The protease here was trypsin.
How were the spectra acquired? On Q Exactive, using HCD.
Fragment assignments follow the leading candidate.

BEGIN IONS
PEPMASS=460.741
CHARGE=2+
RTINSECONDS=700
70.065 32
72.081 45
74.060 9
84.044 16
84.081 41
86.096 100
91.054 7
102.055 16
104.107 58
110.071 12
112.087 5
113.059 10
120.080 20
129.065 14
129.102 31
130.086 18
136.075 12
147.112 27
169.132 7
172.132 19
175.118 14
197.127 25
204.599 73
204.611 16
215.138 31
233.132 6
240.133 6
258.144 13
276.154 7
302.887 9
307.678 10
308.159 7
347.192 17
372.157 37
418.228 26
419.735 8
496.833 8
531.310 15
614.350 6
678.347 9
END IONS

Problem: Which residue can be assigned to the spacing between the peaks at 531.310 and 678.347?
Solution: A residue mass of 147.035, that of methionine (M) with oxidation, matches the observed gap of 147.037.

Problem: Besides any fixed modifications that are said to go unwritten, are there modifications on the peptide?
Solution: Yes. To report: oxidation on M3 and deamidation on Q7.

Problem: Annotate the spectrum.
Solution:
ion	m/z
y1 +K	147.112
y2 +Q[+0.9840]	276.154
y3 +A	347.192
y4 +A	418.228
y5 +I	531.310
y6 +M[+15.9949]	678.347
y1-18	129.102
y1-17	130.086
y2-18	258.144
y6-64	614.350
b3-18	372.157
a1	102.055
a2	215.138
Imm-E-18	84.044
Imm-K-17	84.081
Imm-L/I	86.096

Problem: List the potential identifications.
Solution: EIM[+15.9949]IAAQ[+0.9840]K
Confidence in the match: 0.99